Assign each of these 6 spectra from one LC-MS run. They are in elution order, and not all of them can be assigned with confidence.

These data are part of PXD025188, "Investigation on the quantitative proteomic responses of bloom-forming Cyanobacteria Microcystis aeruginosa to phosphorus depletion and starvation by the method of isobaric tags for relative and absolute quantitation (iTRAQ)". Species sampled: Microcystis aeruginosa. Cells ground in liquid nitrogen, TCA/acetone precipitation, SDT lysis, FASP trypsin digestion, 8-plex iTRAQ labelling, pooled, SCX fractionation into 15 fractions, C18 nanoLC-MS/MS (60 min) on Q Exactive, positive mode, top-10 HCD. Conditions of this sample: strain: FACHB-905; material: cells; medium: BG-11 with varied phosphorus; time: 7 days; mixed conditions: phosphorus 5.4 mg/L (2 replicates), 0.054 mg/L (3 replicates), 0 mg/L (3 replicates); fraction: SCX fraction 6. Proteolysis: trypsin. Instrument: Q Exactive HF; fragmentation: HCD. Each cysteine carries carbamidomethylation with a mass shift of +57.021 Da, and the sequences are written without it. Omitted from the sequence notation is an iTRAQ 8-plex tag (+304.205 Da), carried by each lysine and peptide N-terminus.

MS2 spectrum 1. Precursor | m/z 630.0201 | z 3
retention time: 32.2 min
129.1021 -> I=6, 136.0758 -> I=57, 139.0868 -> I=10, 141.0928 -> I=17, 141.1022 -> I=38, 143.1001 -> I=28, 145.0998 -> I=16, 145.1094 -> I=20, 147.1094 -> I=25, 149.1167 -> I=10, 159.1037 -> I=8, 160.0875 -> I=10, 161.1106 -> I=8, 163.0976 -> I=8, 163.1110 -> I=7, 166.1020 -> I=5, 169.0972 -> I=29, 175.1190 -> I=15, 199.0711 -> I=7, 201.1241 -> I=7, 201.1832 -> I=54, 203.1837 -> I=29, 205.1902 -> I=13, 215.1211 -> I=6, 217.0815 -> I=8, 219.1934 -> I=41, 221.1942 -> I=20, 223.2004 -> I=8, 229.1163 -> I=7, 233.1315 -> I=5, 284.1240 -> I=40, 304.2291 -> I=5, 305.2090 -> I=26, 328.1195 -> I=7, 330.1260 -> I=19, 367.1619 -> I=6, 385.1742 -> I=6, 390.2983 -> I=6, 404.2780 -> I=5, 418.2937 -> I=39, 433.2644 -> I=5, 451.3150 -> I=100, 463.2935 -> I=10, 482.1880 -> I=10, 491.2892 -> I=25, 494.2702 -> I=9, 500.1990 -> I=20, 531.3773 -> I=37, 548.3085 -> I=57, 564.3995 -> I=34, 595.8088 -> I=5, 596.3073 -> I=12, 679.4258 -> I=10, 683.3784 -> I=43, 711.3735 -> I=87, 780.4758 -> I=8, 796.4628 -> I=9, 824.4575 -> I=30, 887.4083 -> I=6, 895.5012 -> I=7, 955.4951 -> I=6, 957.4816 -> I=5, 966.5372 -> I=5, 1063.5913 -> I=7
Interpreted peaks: 136.08: Y immonium, 284.12: internal PAD, 305.21: whole tag, 451.32: y1, 463.29: a1, 491.29: b1, 500.20: internal PADTD, 548.31: b2, 564.40: y2, 679.43: y3, 683.38: a3, 711.37: b3, 780.48: y4, 796.46: a4, 824.46: b4, 895.50: y5, 966.54: y6, 1063.59: y7
Putative IDs:
  WGYIPADTDIK selected as M+1, probability 0.99
Mods: only the fixed ones
Formula: C74[13C]14H135N19[15N]2O24
Share of listed intensity explained: 47%
Backbone bonds with an ion: 10 of 10
Order not fixed by the main ion series: none

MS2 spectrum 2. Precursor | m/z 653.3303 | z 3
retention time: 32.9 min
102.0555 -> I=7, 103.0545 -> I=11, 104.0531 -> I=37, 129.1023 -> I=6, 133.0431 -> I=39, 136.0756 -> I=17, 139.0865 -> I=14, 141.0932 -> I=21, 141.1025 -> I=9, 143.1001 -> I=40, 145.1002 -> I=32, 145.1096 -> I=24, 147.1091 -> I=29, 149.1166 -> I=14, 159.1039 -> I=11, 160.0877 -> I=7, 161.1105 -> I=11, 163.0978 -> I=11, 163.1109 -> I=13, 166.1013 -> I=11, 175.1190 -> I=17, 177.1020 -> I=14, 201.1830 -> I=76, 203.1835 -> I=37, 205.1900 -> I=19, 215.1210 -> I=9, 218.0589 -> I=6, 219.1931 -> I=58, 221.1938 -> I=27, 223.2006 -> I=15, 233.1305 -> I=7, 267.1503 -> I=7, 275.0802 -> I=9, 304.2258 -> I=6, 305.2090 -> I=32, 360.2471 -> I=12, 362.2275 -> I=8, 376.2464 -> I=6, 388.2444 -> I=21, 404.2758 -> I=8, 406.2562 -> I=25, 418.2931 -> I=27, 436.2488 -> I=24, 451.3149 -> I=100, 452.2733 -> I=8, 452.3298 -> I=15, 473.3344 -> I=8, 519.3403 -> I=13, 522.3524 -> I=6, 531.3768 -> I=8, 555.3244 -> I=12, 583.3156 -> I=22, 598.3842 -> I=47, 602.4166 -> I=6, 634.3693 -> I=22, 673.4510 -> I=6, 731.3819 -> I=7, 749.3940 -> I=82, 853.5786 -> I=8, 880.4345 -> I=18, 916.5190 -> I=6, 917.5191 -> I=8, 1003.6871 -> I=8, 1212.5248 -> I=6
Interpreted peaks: 104.05: M immonium, 133.04: C(cam) immonium, 275.08: internal CGG, 305.21: whole tag, 406.26: b1, 451.31: y1, 519.34: b2, 598.38: y2, 634.37: b3, 731.38: b4-H2O, 749.39: b4, 880.43: b5, 916.52: y6, 917.52: y6 M+1
Putative IDs:
  TLDDMCGGGFFK selected as M+2, probability 0.99
Mods: only the fixed ones
Formula: C72[13C]14H134N20[15N]2O25S2
Share of listed intensity explained: 36%
Backbone bonds with an ion: 8 of 11
Order not fixed by the main ion series: G7-F10

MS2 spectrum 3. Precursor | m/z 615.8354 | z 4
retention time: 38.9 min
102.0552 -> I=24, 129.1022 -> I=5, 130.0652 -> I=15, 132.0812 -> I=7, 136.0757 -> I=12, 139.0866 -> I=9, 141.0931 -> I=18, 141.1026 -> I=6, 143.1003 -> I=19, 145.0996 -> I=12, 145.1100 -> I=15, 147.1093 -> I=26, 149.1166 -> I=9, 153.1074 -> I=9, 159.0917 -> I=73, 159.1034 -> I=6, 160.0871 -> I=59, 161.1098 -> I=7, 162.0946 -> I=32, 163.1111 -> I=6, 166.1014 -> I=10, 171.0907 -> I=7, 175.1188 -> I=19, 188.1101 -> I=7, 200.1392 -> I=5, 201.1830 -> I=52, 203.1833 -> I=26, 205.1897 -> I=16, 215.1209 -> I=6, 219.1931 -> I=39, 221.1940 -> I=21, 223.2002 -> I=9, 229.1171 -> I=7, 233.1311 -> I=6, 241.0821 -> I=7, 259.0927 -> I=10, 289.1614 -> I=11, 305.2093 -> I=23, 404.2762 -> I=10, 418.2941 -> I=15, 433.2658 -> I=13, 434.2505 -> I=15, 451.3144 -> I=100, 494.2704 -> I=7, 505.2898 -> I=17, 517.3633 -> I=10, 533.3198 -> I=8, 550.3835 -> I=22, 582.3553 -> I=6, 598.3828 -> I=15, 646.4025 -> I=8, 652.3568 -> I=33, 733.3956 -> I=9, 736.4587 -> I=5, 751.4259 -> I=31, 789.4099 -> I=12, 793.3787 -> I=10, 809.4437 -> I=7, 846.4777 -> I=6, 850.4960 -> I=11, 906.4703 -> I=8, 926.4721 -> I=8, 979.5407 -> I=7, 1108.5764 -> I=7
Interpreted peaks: 102.06: E immonium, 159.09: W immonium, 433.27: b1, 451.31: y1, 598.38: y2, 789.41: b4
Putative IDs:
  QNNQWVNITSEELFK selected as M+2, probability 0.40

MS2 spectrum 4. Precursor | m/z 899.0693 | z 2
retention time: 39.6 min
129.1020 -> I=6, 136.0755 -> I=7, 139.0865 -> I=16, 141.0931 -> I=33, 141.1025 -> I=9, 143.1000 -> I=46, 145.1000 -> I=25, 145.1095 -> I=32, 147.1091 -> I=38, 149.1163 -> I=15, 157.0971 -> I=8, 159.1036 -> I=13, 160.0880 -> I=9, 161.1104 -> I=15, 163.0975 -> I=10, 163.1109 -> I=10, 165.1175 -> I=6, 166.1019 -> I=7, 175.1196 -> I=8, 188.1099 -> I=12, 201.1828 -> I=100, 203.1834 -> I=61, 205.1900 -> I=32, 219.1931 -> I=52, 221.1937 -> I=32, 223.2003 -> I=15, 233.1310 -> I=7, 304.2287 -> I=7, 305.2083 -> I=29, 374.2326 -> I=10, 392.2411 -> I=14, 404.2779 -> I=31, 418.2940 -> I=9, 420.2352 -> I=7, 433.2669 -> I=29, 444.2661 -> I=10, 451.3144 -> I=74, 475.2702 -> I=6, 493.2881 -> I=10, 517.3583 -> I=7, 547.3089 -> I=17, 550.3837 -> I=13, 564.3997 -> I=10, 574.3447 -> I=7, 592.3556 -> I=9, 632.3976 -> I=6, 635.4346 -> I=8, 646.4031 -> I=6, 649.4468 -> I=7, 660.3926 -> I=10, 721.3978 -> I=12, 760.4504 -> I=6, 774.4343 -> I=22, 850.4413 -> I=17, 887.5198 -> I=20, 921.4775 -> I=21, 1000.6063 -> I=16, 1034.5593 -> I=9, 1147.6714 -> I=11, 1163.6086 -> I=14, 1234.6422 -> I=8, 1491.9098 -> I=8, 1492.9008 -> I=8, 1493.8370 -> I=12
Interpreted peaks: 305.21: whole tag, 433.27: b1, 451.31: y1, 547.31: b2, 550.38: y2, 632.40: a3, 649.45: y3, 660.39: b3, 774.43: b4, 887.52: b5, 1000.61: b6, 1147.67: b7
Putative IDs:
  QNLNLLFVVK selected as M+1, probability 0.99
Mods: only the fixed ones
Formula: C70[13C]14H142N20[15N]2O20
Share of listed intensity explained: 22%
Backbone bonds with an ion: 9 of 9
Order not fixed by the main ion series: none

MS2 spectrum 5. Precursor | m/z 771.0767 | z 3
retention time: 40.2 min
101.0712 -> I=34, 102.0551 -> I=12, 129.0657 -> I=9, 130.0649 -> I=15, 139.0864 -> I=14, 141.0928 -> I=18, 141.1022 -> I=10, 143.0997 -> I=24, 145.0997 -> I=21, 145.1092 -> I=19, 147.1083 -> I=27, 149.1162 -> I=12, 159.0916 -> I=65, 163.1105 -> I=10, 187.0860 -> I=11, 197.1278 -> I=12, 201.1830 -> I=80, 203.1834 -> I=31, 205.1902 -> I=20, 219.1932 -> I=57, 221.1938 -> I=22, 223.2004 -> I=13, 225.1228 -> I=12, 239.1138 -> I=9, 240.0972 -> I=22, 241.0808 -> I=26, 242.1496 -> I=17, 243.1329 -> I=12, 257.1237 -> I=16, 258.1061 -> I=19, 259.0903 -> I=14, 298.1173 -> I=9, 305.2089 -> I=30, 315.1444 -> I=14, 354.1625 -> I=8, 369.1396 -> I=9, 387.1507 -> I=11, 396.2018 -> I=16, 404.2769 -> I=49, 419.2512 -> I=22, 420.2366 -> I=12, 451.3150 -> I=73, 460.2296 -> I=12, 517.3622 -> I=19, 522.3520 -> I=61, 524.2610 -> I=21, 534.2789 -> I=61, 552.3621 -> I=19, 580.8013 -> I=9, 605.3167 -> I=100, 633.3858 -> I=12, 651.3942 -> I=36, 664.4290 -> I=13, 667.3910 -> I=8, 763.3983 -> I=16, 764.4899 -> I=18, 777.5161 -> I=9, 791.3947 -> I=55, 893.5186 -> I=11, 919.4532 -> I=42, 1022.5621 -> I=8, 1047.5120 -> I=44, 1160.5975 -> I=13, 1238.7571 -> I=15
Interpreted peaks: 101.07: Q immonium, 102.06: E immonium, 159.09: W immonium, 225.12: internal EL-H2O, 240.10: internal QE-H2O, 241.08: internal EE-H2O, 242.15: internal QL, 243.13: internal EL, 257.12: internal QQ, 258.11: internal QE, 259.09: internal EE, 305.21: whole tag, 315.14: internal WQ, 369.14: internal QEE-H2O, 387.15: internal QEE, 419.25: b1, 451.32: y1, 522.35: y2, 534.28: b2, 605.32: b3, 633.39: y3-H2O, 651.39: y3, 763.40: a4, 791.39: b4, 893.52: y5, 919.45: b5, 1022.56: y6, 1047.51: b6, 1160.60: b7
Putative IDs:
  NDAWQQLQEELEAK selected as M+1, probability 0.98
Mods: only the fixed ones
Formula: C87[13C]14H160N26[15N]2O33
Share of listed intensity explained: 56%
Backbone bonds with an ion: 12 of 13
Order not fixed by the main ion series: E10-L11

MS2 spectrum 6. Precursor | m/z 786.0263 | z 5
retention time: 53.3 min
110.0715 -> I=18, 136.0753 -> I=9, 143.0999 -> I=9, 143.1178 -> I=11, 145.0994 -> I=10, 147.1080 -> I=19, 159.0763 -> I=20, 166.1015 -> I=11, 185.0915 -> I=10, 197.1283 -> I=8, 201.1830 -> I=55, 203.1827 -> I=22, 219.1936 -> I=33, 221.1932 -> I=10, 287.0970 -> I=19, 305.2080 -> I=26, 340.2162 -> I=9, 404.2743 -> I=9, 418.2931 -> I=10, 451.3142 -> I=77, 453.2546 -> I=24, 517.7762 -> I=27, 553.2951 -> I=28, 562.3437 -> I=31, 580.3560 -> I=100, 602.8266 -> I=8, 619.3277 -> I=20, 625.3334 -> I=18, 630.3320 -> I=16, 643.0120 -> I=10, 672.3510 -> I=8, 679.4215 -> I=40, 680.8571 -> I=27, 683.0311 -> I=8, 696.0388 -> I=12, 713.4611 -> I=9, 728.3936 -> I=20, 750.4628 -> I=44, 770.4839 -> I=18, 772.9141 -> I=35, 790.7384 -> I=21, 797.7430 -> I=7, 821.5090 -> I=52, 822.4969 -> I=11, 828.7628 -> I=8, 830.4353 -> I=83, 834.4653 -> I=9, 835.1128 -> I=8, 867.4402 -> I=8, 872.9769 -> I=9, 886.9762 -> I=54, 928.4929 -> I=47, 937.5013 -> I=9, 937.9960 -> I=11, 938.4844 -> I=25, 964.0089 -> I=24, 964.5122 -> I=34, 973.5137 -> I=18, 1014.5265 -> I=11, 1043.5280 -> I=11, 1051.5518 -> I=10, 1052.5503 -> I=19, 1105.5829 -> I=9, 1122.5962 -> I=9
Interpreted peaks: 110.07: H immonium, 159.08: internal GT, 287.10: internal GGGD, 305.21: whole tag, 340.22: y3++, 451.31: y1, 553.30: y8-NH3++, 562.34: y2-H2O, 580.36: y2, 630.33: b10++, 679.42: y3, 680.86: b11++, 728.39: b12-H2O++, 750.46: y4, 772.91: b13++, 821.51: y5, 830.44: b14++, 867.44: b6, 886.98: b15++, 928.49: b16-H2O++, 937.50: b16++, 938.00: b16++ M+1, 938.48: b7, 964.01: b17-H2O++, 964.51: b17-H2O++ M+1, 1014.53: b18-H2O++, 1051.55: b8, 1052.55: b8 M+1, 1105.58: y8-NH3, 1122.60: b9
Putative IDs:
  FAAGTDAIAHTLADLTATGTTTIIGGGDSVAAVEK selected as M+1, probability 0.90
Mods: only the fixed ones
Formula: C157[13C]14H282N44[15N]2O58
Share of listed intensity explained: 65%
Backbone bonds with an ion: 15 of 34
Order not fixed by the main ion series: F1-D6, L12-A13, A17-V30